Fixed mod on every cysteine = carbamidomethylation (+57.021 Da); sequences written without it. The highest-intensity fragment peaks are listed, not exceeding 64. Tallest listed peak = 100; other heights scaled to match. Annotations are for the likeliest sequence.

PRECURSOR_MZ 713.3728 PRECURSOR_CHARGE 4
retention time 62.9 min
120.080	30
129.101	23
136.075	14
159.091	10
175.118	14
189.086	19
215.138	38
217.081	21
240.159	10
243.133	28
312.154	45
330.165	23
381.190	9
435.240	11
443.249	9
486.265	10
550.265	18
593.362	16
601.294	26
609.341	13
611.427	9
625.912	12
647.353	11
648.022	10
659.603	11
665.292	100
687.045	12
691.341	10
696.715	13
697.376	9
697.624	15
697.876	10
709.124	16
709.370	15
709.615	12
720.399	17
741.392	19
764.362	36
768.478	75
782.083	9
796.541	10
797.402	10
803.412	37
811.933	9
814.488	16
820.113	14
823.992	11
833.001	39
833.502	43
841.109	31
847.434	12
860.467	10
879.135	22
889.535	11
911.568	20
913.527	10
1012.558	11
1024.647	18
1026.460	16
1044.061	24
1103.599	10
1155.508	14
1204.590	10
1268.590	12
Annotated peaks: y1 (175.118); y3 (435.240); y4 (550.265); y5 (665.292); y6 (764.362); y8 (1026.460); y9 (1155.508); y10 (1268.590); y13^2+ (811.933); y18^3+ (741.392); y19^3+ (803.412); y20^3+ (841.109); b2 (217.081); b3 (330.165); b4 (443.249); b16^3+ (647.353); b17^2+ (1044.061); y4-64 (486.265); y5-64 (601.294); y7-64 (847.434); y10-64 (1204.590); b3-18 (312.154); a2 (189.086); precursor-64^4+ (697.376); precursor-17^4+ (709.124); TL internal (215.138); IE internal (243.133); Imm-F (120.080); Imm-W (159.091); precursor-64^4+ iso1 (697.624); precursor-64^4+ iso2 (697.876); precursor-17^4+ iso1 (709.370); precursor-17^4+ iso2 (709.615)
Candidates:
- DTLLWNKNDKLIKIEDFVDDM(ox)LR (secure, 99%)
Formula: C127H204N32O40S
Theoretical neutral mass: 2849.4633 Da
Precursor error: -0.4 ppm
Explained intensity: 58%
Backbone bonds with an ion: 14 of 22
Source protein: SWI/SNF chromatin-remodeling complex subunit SNF5 (SNF5, P18480)
Residues: 475-497
Protein's organism: Saccharomyces cerevisiae
Residues the ladder does not order: D1-T2, N6-K10, L11-K13, M21-L22

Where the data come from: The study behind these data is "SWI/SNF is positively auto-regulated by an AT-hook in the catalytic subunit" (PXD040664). The sample was prepared from Saccharomyces cerevisiae. The sample: material: purified SWI/SNF complex bound to nucleosomes; treatment: BS3 crosslinking; dose: 115 uM BS3; time: 2 h crosslinking. Digestion of the proteins employed trypsin. Run on LTQ Orbitrap Elite, fragmented with HCD.